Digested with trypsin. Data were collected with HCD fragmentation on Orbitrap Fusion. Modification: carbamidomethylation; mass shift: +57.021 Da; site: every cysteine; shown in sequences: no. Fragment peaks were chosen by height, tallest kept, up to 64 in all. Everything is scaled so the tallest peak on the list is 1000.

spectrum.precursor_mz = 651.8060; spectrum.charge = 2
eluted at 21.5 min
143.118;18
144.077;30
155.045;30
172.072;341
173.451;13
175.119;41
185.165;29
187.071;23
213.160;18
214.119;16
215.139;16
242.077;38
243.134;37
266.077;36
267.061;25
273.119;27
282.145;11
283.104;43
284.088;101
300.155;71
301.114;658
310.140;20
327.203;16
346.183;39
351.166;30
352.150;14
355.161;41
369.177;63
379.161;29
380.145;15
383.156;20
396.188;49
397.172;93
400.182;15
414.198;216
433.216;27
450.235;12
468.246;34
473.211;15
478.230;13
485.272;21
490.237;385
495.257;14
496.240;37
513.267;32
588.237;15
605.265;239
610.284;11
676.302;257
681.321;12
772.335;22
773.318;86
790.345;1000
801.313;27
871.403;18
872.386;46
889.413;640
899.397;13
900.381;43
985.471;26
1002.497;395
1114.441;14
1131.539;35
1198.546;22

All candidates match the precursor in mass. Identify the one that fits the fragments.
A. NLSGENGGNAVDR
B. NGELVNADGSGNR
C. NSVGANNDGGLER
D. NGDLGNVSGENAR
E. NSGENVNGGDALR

The answer is B.

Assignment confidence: 99%
Explained peaks: 790.345 = y8, 301.114 = b3, 889.413 = y9, 1002.497 = y10, 490.237 = y5, 172.072 = b2, 676.302 = y7, 605.265 = y6, 414.198 = b4, 284.088 = b3-NH3, 397.172 = b4-NH3, 773.318 = y8-NH3, 300.155 = internal-GEL, 396.188 = b4-H2O, 872.386 = y9-NH3, 283.104 = b3-H2O, 175.119 = y1, 346.183 = y3, 496.240 = b5-NH3, 243.134 = internal-EL, 1131.539 = y11, 513.267 = b5, 144.077 = a2, 155.045 = b2-NH3, 185.165 = internal-LV-CO, 433.216 = y4, 273.119 = a3, 985.471 = y10-NH3, 187.071 = internal-GE, 772.335 = y8-H2O, 485.272 = a5, 213.160 = internal-LV, 871.403 = y9-H2O, 215.139 = internal-EL-CO, 214.119 = internal-VN, 327.203 = internal-LVN, 588.237 = y6-NH3, 473.211 = y5-NH3, 400.182 = internal-VNAD, 495.257 = b5-H2O, 681.321 = b7-NH3, 282.145 = internal-GEL-H2O, 610.284 = b6-NH3